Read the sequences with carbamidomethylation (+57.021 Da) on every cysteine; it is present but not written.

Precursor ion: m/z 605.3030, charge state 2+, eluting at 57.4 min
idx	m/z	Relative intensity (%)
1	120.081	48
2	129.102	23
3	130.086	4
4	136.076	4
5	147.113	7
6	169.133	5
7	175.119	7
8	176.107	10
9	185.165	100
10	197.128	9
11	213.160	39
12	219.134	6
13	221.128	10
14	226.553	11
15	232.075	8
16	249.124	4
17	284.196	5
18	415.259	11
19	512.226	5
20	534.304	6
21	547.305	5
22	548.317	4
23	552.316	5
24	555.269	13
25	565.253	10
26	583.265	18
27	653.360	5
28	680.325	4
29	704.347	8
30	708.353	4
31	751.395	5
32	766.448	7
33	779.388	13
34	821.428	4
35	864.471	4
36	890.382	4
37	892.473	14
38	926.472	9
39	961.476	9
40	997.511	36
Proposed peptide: FTDDAISEIAK, tentative, 60% / another sequence or form, tentative, 40%
Labelled peaks:
Imm-F	120.081
y1-H2O	129.102
y1-NH3	130.086
y1	147.113
a2	221.128
b2	249.124
y5	547.305
y9	961.476

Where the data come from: The sample is from Fervidobacterium pennivorans DSM 9078. Digestion: trypsin. Instrument | Orbitrap Exploris 480.